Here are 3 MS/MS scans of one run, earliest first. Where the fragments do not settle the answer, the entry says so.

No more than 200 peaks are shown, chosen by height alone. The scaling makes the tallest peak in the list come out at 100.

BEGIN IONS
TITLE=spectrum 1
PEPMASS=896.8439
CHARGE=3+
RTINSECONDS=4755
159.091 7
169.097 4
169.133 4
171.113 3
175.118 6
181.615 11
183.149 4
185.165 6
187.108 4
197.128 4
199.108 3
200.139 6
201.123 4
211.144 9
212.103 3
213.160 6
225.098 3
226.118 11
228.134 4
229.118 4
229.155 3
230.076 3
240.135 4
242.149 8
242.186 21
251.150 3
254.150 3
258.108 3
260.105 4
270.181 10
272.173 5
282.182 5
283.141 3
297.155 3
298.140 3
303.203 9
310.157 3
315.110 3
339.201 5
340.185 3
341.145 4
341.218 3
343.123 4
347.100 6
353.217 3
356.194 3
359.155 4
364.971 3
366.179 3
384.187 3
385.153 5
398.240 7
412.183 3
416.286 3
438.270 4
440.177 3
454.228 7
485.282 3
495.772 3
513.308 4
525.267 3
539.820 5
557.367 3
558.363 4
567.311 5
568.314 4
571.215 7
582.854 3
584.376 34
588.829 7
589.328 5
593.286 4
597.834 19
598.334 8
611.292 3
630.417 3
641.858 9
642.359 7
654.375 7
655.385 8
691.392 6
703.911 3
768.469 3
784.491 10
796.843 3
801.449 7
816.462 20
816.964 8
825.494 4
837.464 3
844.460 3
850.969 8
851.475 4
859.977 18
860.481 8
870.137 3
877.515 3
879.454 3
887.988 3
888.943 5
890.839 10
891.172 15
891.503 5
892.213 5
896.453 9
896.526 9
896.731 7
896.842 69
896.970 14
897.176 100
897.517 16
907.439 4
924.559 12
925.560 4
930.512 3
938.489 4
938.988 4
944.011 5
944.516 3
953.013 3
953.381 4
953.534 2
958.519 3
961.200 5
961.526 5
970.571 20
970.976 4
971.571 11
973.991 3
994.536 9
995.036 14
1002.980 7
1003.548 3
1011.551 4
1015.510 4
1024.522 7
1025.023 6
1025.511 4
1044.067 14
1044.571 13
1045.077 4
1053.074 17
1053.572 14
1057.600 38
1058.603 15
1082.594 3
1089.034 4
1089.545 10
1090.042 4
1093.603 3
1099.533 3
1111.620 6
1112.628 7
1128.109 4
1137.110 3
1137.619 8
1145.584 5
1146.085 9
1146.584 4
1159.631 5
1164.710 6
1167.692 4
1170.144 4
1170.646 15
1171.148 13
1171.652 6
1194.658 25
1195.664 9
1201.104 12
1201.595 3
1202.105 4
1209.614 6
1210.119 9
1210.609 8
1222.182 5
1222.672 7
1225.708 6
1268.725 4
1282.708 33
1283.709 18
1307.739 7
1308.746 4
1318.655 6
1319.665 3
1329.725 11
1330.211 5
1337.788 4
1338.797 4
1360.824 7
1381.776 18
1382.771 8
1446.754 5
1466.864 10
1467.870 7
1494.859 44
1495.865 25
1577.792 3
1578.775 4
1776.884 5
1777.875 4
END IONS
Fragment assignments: 159.091 [imm W], 169.097 [internal PA], 169.133 [internal VP-CO], 171.113 [internal LG], 185.165 [internal LV-CO], 197.128 [internal VP], 201.123 [internal VT], 213.160 [internal LV], 225.098 [internal HS], 229.155 [y2-NH3], 242.149 [internal QI], 251.150 [internal IH], 258.108 [internal AAD], 270.181 [internal LGV], 282.182 [internal PAL], 303.203 [y3], 339.201 [internal PALG], 341.218 [internal ALGV], 359.155 [internal TAAD], 416.286 [y4], 438.270 [internal PALGV], 485.282 [internal SQIR], 513.308 [b9^2], 539.820 [b10-H2O^2], 584.376 [y6], 588.829 [y11-H2O^2], 589.328 [y11-H2O^2 M+1], 597.834 [y11^2], 598.334 [y11^2 M+1], 641.858 [b12^2], 642.359 [b12^2 M+1], 654.375 [y12^2], 691.392 [b13^2], 703.911 [y13^2], 784.491 [y8], 816.462 [b15^2], 816.964 [b15^2 M+1], 825.494 [b7], 850.969 [b16-H2O^2], 851.475 [b16-H2O^2 M+1], 859.977 [b16^2], 860.481 [b16^2 M+1], 890.839 [p-H2O^3], 891.172 [p-H2O^3 M+1], 891.503 [p-H2O^3 M+2], 896.842 [p^3], 897.176 [p^3 M+1], 897.517 [p^3 M+2], 924.559 [b8], 925.560 [b8 M+1], 944.011 [b17-H2O^2], 944.516 [b17-H2O^2 M+1], 953.013 [b17^2], 953.534 [y9-NH3], 970.571 [y9], 971.571 [y9 M+1], 994.536 [b18-H2O^2], 995.036 [b18-NH3^2], 1003.548 [b18^2], 1044.067 [b19-H2O^2], 1044.571 [b19-H2O^2 M+1], 1045.077 [b19-H2O^2 M+2], 1053.074 [b19^2], 1053.572 [b19^2 M+1], 1057.600 [y10], 1058.603 [y10 M+1], 1128.109 [b21-H2O^2], 1167.692 [b11], 1194.658 [y11], 1195.664 [y11 M+1], 1222.182 [b23^2], 1282.708 [b12], 1283.709 [b12 M+1], 1307.739 [y12], 1308.746 [y12 M+1], 1381.776 [b13], 1382.771 [b13 M+1], 1466.864 [a14], 1467.870 [a14 M+1], 1494.859 [b14], 1495.865 [b14 M+1]
Candidate: NSQIRILVTAADVIHSWTVPALGVK (confidence 0.99)
Formula: C122H202N34O34; Bond coverage: 15 of 24

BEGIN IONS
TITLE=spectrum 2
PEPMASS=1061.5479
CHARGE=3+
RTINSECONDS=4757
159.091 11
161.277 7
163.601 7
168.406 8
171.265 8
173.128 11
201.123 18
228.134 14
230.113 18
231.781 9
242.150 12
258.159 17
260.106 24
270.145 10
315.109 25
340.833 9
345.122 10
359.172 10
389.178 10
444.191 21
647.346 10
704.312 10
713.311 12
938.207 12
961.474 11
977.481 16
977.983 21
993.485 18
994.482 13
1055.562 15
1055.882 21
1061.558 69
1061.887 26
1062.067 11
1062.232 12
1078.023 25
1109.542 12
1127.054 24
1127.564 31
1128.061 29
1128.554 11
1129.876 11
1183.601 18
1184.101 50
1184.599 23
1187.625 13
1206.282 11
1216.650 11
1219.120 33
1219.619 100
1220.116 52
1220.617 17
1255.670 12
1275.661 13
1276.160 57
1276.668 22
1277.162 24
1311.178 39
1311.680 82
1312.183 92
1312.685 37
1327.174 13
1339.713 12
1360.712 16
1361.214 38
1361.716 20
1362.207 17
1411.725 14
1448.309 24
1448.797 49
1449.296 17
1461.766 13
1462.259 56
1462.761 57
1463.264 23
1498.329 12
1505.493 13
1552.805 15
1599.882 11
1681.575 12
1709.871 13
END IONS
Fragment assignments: 260.106 [b2], 359.172 [internal LMN], 444.191 [b4-H2O], 977.481 [y16^2], 977.983 [y16^2 M+1], 993.485 [y8], 994.482 [y8 M+1], 1127.054 [y19^2], 1127.564 [y19^2 M+1], 1128.061 [y19^2 M+2], 1128.554 [y19^2 M+3], 1183.601 [y20^2], 1184.101 [y20^2 M+1], 1184.599 [y20^2 M+2], 1187.625 [y10-H2O], 1219.120 [y21^2], 1219.619 [y21^2 M+1], 1220.116 [y21^2 M+2], 1220.617 [y21^2 M+3], 1275.661 [y22^2], 1276.160 [y22^2 M+1], 1276.668 [y22^2 M+2], 1277.162 [y22^2 M+3], 1311.178 [y23^2], 1311.680 [y23^2 M+1], 1312.183 [y23^2 M+2], 1312.685 [y23^2 M+3], 1360.712 [y24^2], 1361.214 [y24^2 M+1], 1361.716 [y24^2 M+2], 1362.207 [y24^2 M+3], 1461.766 [y26^2], 1462.259 [y26^2 M+1], 1462.761 [y26^2 M+2], 1463.264 [y26^2 M+3]
Candidate: VC[Carbamidomethyl]TTVAIAIVAESC[Carbamidomethyl]RPFTVLPALMNEYR picked at isotope +1 (confidence 0.90)
Formula: C140H229N37O41S3; Bond coverage: 9 of 27

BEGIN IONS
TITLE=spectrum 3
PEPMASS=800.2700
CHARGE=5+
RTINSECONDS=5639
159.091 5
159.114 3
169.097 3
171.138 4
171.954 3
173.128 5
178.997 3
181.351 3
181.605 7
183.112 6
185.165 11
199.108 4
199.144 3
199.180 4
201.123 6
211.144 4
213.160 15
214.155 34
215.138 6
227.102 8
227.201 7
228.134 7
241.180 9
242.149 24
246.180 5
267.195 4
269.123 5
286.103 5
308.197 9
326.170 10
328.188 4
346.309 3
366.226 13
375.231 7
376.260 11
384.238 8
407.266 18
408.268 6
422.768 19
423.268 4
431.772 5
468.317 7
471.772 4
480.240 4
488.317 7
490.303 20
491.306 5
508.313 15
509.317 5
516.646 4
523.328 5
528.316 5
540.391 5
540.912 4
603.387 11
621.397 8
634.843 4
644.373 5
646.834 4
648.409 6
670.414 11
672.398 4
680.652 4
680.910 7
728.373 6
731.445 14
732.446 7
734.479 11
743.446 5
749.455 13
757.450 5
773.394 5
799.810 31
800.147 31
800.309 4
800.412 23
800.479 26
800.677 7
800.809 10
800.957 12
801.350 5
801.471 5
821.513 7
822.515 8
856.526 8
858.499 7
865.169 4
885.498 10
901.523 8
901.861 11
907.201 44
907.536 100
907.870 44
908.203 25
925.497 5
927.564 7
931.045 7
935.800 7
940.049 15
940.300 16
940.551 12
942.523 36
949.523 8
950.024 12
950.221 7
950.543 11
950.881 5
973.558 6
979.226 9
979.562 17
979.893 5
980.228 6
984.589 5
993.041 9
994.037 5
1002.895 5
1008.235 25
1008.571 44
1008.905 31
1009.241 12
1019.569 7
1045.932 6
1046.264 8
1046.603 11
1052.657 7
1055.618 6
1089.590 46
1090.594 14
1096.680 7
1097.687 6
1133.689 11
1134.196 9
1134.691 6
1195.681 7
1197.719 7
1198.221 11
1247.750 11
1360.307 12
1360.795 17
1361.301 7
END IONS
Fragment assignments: 214.155 [a2], 242.149 [b2], 308.197 [internal PPL], 326.170 [internal PEV], 384.238 [internal LRN], 407.266 [internal PPLV], 408.268 [internal PPLV M+1], 490.303 [y8-H2O^2], 508.313 [internal PPLVT], 509.317 [internal PPLVT M+1], 621.397 [internal PPLVTL], 648.409 [b6], 731.445 [b7-H2O], 732.446 [b7-H2O M+1], 749.455 [b7], 907.201 [y23^3], 907.536 [y23^3 M+1], 907.870 [y23^3 M+2], 908.203 [y23^3 M+3], 950.221 [y24^3], 979.226 [y25^3], 979.562 [y25^3 M+1], 979.893 [y25^3 M+2], 980.228 [y25^3 M+3], 1008.235 [y26^3], 1008.571 [y26^3 M+1], 1008.905 [y26^3 M+2], 1009.241 [y26^3 M+3], 1045.932 [y27^3], 1046.264 [y27^3 M+1], 1046.603 [y27^3 M+2], 1096.680 [y9], 1097.687 [y9 M+1], 1133.689 [y19^2], 1134.196 [y19^2 M+1], 1134.691 [y19^2 M+2], 1197.719 [y20^2], 1198.221 [y20^2 M+1], 1360.307 [y23^2]
Candidate: [Carbamidomethyl]-LAPPLVTLLSSEPEVQYVALRNINLIVQKRPDILK (confidence 0.35)

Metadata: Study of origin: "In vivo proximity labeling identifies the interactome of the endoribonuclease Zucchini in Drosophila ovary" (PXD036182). The sample under study is from Drosophila melanogaster. Conditions of this sample: material: ovary; genotype: transgenic Zucchini-TurboID; treatment: bait: Zucchini-TurboID; extract: streptavidin-enriched biotinylated peptides. Protein digestion was performed with trypsin. Fragment spectra were generated by HCD and measured on Orbitrap Eclipse.